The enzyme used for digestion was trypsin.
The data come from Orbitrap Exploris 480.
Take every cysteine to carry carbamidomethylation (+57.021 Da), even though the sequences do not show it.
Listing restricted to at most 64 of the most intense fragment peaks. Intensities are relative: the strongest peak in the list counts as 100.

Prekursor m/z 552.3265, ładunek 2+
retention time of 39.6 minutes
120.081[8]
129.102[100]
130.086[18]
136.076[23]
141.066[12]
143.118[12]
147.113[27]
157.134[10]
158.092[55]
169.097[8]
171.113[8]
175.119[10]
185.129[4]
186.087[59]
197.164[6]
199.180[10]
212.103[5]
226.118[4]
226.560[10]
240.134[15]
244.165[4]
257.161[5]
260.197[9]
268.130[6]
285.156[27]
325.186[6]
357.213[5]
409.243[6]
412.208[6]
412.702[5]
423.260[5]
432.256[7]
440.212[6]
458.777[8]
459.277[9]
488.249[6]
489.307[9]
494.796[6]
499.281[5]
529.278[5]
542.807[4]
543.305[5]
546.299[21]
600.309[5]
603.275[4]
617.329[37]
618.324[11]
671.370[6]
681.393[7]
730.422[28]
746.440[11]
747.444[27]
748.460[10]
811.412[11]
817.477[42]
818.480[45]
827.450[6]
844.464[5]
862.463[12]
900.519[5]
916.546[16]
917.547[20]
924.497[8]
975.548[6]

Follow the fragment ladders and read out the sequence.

For precursor m/z 552.3265 and charge 2+: neutral mass 1102.638 Da.

y-ion series, C-terminus onward, starting at 19.018 (water plus a proton):
y1 147.113: +128.095 = K
y2 260.197: +113.084 = L/I
y3 423.260: +163.063 = Y
y 747.444: +324.184 = an open gap
y 862.463: +115.019 = D
y 975.548: +113.085 = L/I
Interval from the last y ion to the full peptide (MH+): 128.10 = K

b ladder, read from the N-terminal end, beginning with a proton (1.007):
b 357.213: +356.206 = an open gap
b 681.393: +324.180 = an open gap
b 844.464: +163.071 = Y
How far from the last b ion to MH+ minus water? 241.17 = possibly K + L/I (order not shown)

Sequence with mass gaps: KLD[324.180]YLK. L = Leu or Ile.

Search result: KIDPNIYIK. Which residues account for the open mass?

Gap 324.180 -> PNI (324.180)
Its calculated mass is 1102.639 Da, and the precursor gives 1102.638.

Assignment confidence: confident, 99%
Peak assignments:
129.102 → y1-H2O
147.113 → y1
747.444 → y6
136.076 → immonium Y
130.086 → y1-NH3
862.463 → y7
260.197 → y2
681.393 → b6
975.548 → y8
357.213 → b3
844.464 → b7
423.260 → y3